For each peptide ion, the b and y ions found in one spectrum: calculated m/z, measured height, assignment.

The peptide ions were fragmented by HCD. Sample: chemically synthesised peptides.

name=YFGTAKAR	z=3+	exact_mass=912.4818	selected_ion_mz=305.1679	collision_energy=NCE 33
#Mass	Int.	label
175.119	49	y1
223.148	10	y4++
246.156	57	y2
273.672	18	y5++
302.182	26	y6++
374.251	74	y3
375.716	5	y7++
445.288	100	y4
546.336	40	y5
603.357	83	y6
//

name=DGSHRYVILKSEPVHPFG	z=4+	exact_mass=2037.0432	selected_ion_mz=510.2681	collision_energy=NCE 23
#Mass	Int.	label
320.160	88	y3
327.174	12	y6++
408.193	12	b7++
462.577	25	b12+++
573.637	100	b15+++
612.343	12	y11++
653.341	38	y6
791.423	25	b14++
//

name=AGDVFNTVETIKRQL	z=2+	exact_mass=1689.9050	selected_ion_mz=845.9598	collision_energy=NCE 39
#Mass	Int.	label
129.066	13	b2
132.102	2	y1
244.093	100	b3
260.160	1	y2
343.161	10	b4
416.262	14	y3
490.230	3	b5
493.803	1	y8++
544.357	16	y4
657.441	9	y5
758.488	27	y6
887.531	39	y7
986.599	27	y8
1087.647	26	y9
1201.690	32	y10
1348.758	26	y11
//

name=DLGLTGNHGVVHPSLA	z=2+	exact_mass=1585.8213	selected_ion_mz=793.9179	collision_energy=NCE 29
#Mass	Int.	label
203.139	10	y2
229.118	14	b2
286.140	47	b3
290.171	6	y3
387.224	100	y4
399.224	9	b4
458.754	1	y9++
500.271	5	b5
524.283	18	y5
544.286	4	y11++
557.293	2	b6
594.810	19	y12++
600.810	23	b12++
623.351	7	y6
649.336	7	b13++
651.352	6	y13++
671.336	8	b7
679.862	26	y14++
692.852	27	b14++
722.420	3	y7
736.404	15	y15++
749.394	19	b15++
779.441	14	y8
808.395	11	b8
865.416	6	b9
916.500	10	y9
964.485	15	b10
1030.543	5	y10
1063.553	29	b11
1087.564	15	y11
1188.612	18	y12
1200.612	47	b12
1358.718	2	y14
//

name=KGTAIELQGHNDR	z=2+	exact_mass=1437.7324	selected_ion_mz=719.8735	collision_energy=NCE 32
#Mass	Int.	label
175.119	42	y1
186.124	17	b2
287.171	12	b3
290.146	6	y2
358.208	19	b4
404.189	14	y3
420.210	3	y7++
471.293	22	b5
484.731	4	y8++
541.248	17	y4
575.304	2	b11++
576.791	5	y10++
598.269	59	y5
600.335	16	b6
627.315	11	y11++
632.818	3	b12++
655.826	23	y12++
713.419	10	b7
726.328	53	y6
839.412	64	y7
841.478	10	b8
898.499	3	b9
968.454	100	y8
1035.558	4	b10
1081.538	53	y9
1149.601	2	b11
1152.576	32	y10
1253.623	14	y11
1264.628	12	b12
1310.645	44	y12
//

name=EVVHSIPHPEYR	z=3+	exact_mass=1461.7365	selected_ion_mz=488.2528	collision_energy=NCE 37
#Mass	Int.	label
175.119	12	y1
229.118	16	b2
282.642	29	y4++
338.182	55	y2
351.172	7	y5++
399.698	15	y6++
456.240	2	y7++
465.246	5	b4
467.225	19	y3
499.756	1	y8++
552.278	6	b5
564.278	100	y4
568.286	5	y9++
665.362	5	b6
701.337	8	y5
798.389	53	y6
911.473	8	y7
998.505	16	y8
//

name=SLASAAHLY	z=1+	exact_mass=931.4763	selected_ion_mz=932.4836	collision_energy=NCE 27
#Mass	Int.	label
272.160	2	b3
430.230	5	b5
432.224	53	y3
501.267	13	b6
503.261	14	y4
574.298	7	y5
638.326	98	b7
661.330	9	y6
732.367	9	y7
751.410	100	b8
//

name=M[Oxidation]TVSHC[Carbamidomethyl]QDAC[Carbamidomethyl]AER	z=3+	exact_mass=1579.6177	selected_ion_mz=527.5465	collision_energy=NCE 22
#Mass	Int.	label
175.119	4	y1
249.090	20	b2
268.118	6	y4++
303.637	6	y5++
304.162	2	y2
348.159	10	b3
361.150	2	y6++
366.644	4	b6++
375.199	18	y3
430.673	8	b7++
488.187	28	b8++
505.195	20	y8++
523.705	14	b9++
535.229	46	y4
572.250	4	b5
573.724	10	y9++
603.720	2	b10++
606.266	22	y5
617.240	74	y10++
666.775	100	y11++
717.298	38	y12++
721.293	18	y6
849.352	4	y7
1009.383	4	y8
//

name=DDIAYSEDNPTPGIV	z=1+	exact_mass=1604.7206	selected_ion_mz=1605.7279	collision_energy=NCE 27
#Mass	Int.	label
231.170	6	y2
344.145	8	b3
385.245	100	y4
415.182	29	b4
578.246	21	b5
583.345	80	y6
665.278	8	b6
697.388	20	y7
909.347	13	b8
1023.390	22	b9
1221.491	17	b11
//

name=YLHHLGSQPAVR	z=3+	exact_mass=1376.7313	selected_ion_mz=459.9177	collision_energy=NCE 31
#Mass	Int.	label
175.119	16	y1
221.642	20	y4++
274.187	5	y2
277.155	4	b2
332.682	2	b5++
345.224	15	y3
361.193	5	b6++
404.709	6	b7++
414.214	10	b3
442.277	100	y4
468.738	2	b8++
482.770	12	y9++
570.336	3	y5
607.841	2	y11++
657.368	5	y6
664.357	5	b5
714.389	16	y7
721.378	3	b6
808.410	4	b7
827.473	15	y8
936.469	2	b8
964.532	5	y9
//